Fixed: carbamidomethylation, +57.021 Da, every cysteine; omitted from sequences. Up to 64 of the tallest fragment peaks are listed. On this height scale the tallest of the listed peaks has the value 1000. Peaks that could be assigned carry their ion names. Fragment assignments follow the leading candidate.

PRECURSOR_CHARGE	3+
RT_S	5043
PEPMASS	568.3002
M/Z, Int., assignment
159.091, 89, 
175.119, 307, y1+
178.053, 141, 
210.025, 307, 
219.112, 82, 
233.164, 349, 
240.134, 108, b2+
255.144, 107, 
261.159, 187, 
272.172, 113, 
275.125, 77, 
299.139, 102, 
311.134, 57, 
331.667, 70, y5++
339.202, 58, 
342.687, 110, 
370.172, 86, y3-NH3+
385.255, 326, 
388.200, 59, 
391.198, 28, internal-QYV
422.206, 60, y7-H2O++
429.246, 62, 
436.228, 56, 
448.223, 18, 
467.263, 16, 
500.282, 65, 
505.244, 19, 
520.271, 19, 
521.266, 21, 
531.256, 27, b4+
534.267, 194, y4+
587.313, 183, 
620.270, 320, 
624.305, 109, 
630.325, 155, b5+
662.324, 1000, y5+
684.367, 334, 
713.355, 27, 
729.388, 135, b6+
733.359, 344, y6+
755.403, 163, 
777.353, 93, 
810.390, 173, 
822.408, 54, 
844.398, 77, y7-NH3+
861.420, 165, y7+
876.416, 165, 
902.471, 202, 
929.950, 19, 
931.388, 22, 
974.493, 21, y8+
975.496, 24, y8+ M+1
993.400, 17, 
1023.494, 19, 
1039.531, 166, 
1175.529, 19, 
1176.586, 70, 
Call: [Gln->pyro-Glu]-QKQYVVLQAQFPDR (very high)
PTMs: cyclisation to pyroglutamate on the N-terminus
Mass error: -3.0 ppm
Intensity explained: 38%
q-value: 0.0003
Apparently also in the isolation window: LFVDPENFR/2 at m/z 568.79, with b2+ (261.159), y3+ (436.228), y6+ (777.353), y7+ (876.416), y8+ (1023.494)

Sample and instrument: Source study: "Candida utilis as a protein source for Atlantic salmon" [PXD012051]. Sampled organism(s): Salmo salar. Conditions of this sample: material: blood plasma. Enzyme used for proteolysis: trypsin. The data come from Q Exactive.